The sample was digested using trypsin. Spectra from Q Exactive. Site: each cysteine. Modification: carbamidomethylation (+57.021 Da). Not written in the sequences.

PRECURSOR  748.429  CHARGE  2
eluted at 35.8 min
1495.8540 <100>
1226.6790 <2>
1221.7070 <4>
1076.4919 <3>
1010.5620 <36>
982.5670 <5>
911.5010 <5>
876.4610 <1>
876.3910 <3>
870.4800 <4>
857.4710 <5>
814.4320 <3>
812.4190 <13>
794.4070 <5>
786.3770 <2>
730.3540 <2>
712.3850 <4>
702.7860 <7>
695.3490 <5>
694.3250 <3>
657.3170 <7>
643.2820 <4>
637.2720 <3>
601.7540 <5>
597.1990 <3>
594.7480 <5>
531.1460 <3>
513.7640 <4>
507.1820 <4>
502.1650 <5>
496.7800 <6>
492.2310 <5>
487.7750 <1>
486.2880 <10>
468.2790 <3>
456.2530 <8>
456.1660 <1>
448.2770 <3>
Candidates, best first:
1. IRGEVAADVVPLEK (0.90)
Chemical formula: C66H114N18O21; Theoretical neutral mass: 1494.8406 Da; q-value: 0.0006; Protein: Uncharacterized protein (CHLRE_18g749797v5, A0A2K3CNK3); Location: 1768-1781; Protein's organism: Chlamydomonas reinhardtii
Annotated peaks:
1495.8540 <100> "unknown"
1226.6790 <2> "y12"
1221.7070 <4> "unknown"
1076.4919 <3> "unknown"
1010.5620 <36> "b10"
982.5670 <5> "a10"
911.5010 <5> "b9"
876.4610 <1> "unknown"
876.3910 <3> "unknown"
870.4800 <4> "y8"
857.4710 <5> "unknown"
814.4320 <3> "unknown"
812.4190 <13> "b8"
794.4070 <5> "b8-H2O"
786.3770 <2> "unknown"
730.3540 <2> "unknown"
712.3850 <4> "unknown"
702.7860 <7> "unknown"
695.3490 <5> "unknown"
694.3250 <3> "unknown"
657.3170 <7> "unknown"
643.2820 <4> "unknown"
637.2720 <3> "unknown"
601.7540 <5> "unknown"
597.1990 <3> "unknown"
594.7480 <5> "unknown"
531.1460 <3> "unknown"
513.7640 <4> "unknown"
507.1820 <4> "unknown"
502.1650 <5> "unknown"
496.7800 <6> "b10-H2O²⁺"
492.2310 <5> "unknown"
487.7750 <1> "unknown"
486.2880 <10> "y4"
468.2790 <3> "y4-H2O"
456.2530 <8> "b4"
456.1660 <1> "unknown"
448.2770 <3> "unknown"